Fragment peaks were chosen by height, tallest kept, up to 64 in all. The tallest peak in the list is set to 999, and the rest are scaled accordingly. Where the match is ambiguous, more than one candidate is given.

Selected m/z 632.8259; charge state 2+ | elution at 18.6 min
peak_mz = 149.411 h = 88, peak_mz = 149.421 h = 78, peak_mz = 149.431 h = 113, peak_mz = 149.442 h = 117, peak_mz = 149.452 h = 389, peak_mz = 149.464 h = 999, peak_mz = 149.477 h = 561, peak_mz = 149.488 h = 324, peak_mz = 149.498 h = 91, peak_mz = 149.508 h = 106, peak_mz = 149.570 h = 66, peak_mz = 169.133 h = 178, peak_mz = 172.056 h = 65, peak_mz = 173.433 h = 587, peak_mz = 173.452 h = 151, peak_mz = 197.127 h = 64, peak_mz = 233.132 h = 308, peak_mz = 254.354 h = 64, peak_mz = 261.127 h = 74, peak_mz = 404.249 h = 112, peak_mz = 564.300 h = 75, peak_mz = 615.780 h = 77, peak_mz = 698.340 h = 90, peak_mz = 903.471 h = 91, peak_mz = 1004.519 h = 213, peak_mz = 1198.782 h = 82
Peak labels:
b2-CH4SO	197.127
a2	233.132
b2	261.127
y3	404.249
y7	903.471
y8	1004.519
Leading candidate: M(ox)LTEEQIKEK (confidence 0.90)
Elemental formula: C53H93N13O20S; Precursor error: -0.6 ppm; Intensity explained: 17%; Bonds covered: 3 of 9; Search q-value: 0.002; Taxon: Clostridioides difficile; Precursor neutral mass: 1263.637 Da; Stretches of unproven order: M1-L2, E4-I7, K8-K10

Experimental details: The sample is from Clostridioides difficile 630. The sample: strain: 630; material: cell lysate; extract: RNA-bait pull-down eluate (streptavidin beads). Peptides were generated by digestion with trypsin. Measured on Orbitrap Fusion (HCD).